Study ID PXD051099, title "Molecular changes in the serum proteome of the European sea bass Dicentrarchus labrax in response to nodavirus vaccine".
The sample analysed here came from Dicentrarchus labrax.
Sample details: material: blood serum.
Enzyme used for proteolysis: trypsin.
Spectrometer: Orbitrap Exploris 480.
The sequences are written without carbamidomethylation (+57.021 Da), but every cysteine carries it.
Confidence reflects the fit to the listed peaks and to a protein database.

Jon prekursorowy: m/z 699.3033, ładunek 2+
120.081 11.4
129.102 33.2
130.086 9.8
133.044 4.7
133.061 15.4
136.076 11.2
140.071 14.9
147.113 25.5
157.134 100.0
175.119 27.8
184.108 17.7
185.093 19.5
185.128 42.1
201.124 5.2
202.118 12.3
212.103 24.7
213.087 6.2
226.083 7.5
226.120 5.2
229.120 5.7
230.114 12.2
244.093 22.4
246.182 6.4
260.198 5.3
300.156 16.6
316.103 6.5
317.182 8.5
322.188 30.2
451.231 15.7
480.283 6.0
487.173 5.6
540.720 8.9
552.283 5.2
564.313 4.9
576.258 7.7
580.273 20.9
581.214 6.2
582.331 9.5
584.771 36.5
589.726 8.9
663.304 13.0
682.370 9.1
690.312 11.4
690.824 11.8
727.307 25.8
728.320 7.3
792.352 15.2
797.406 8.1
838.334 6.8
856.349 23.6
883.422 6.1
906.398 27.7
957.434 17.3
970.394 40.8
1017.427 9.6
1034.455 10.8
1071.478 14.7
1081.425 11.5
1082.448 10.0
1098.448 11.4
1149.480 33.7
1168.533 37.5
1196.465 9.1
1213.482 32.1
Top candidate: ALDQNEM(ox)EEFR
How sure: confident
Runners-up: -
Modified residues: oxidation on M7 | Monoisotopic mass: 1396.5929 Da | Share of listed intensity explained: 52% | Backbone bonds with an ion: 9 of 10 | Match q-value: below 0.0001 | Source protein: Apolipoprotein M (A0A8C4EH70) | Species: Dicentrarchus labrax | Precursor neutral mass: 1396.592 Da | Residues the ladder does not order: A1-L2
Peak assignments: 120.081 = imm F | 157.134 = a2 | 175.119 = y1 | 185.128 = b2 | 201.124 = internal LD-CO | 229.120 = internal LD | 244.093 = internal DQ | 300.156 = b3 | 322.188 = y2 | 451.231 = y3 | 540.720 = y8-H2O²⁺ | 580.273 = y4 | 727.307 = y5 | 792.352 = y6-CH4SO | 838.334 = y6-H2O | 856.349 = y6 | 906.398 = y7-CH4SO | 970.394 = y7 | 1034.455 = y8-CH4SO | 1081.425 = y8-NH3 | 1098.448 = y8 | 1149.480 = y9-CH4SO | 1213.482 = y9
Likely co-fragmented peptide: QTPNCDTTSFVK, charge 2, m/z 699.32; its peaks: 147.113 = y1 | 230.114 = b2 | 246.182 = y2 | 480.283 = y4 | 797.406 = y7 | 957.434 = y8 | 1071.478 = y9 | 1168.533 = y10